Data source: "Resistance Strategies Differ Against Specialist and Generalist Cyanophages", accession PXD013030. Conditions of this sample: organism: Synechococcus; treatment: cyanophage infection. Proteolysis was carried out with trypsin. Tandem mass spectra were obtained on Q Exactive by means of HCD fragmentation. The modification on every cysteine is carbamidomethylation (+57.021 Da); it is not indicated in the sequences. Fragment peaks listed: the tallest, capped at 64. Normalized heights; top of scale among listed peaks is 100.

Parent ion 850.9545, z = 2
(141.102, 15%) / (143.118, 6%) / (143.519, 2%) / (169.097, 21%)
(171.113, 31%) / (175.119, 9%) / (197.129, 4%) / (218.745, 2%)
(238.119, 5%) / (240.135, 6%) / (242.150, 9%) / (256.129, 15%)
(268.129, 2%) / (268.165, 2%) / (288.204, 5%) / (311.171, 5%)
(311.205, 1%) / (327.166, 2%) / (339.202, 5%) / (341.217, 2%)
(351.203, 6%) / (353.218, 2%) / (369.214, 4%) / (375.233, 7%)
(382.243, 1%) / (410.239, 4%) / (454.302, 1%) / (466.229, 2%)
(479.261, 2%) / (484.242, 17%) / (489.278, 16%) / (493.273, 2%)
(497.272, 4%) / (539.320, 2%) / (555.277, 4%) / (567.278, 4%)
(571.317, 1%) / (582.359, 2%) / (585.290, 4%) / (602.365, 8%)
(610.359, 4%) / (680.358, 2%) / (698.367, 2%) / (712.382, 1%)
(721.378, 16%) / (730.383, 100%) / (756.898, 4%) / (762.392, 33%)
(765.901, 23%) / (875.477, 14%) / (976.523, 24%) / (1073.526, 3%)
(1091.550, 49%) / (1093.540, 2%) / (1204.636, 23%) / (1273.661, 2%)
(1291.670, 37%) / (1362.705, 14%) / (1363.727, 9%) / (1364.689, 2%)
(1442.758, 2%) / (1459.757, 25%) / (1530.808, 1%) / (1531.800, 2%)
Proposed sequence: VAAPASLDTLCINSIR (confidence 99%)
PTMs: only the fixed ones
Formula: C72H125N21O24S
Monoisotopic mass: 1699.8927 Da
Error: +1.0 ppm
Share of listed intensity explained: 91%
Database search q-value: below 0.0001
Stretches of unproven order: V1-A2
Ions assigned:
(141.102, 15%) int. AP-CO / (143.118, 6%) a2 / (143.519, 2%) unknown / (169.097, 21%) int. AP
(171.113, 31%) b2 / (175.119, 9%) y1 / (197.129, 4%) unknown / (218.745, 2%) unknown
(238.119, 5%) int. PAS-H2O / (240.135, 6%) int. AAP / (242.150, 9%) b3 / (256.129, 15%) int. PAS
(268.129, 2%) unknown / (268.165, 2%) unknown / (288.204, 5%) y2 / (311.171, 5%) int. AAPA
(311.205, 1%) a4 / (327.166, 2%) int. APAS / (339.202, 5%) b4 / (341.217, 2%) unknown
(351.203, 6%) unknown / (353.218, 2%) unknown / (369.214, 4%) int. PASL / (375.233, 7%) y3
(382.243, 1%) a5 / (410.239, 4%) b5 / (454.302, 1%) unknown / (466.229, 2%) unknown
(479.261, 2%) b6-H2O / (484.242, 17%) int. PASLD / (489.278, 16%) y4 / (493.273, 2%) unknown
(497.272, 4%) b6 / (539.320, 2%) unknown / (555.277, 4%) unknown / (567.278, 4%) unknown
(571.317, 1%) unknown / (582.359, 2%) a7 / (585.290, 4%) int. PASLDT / (602.365, 8%) y5
(610.359, 4%) b7 / (680.358, 2%) unknown / (698.367, 2%) unknown / (712.382, 1%) unknown
(721.378, 16%) y13-H2O(2+) / (730.383, 100%) y13(2+) / (756.898, 4%) y14-H2O(2+) / (762.392, 33%) y6
(765.901, 23%) y14(2+) / (875.477, 14%) y7 / (976.523, 24%) y8 / (1073.526, 3%) unknown
(1091.550, 49%) y9 / (1093.540, 2%) unknown / (1204.636, 23%) y10 / (1273.661, 2%) y11-H2O
(1291.670, 37%) y11 / (1362.705, 14%) y12 / (1363.727, 9%) unknown / (1364.689, 2%) unknown
(1442.758, 2%) unknown / (1459.757, 25%) y13 / (1530.808, 1%) y14 / (1531.800, 2%) y14 iso1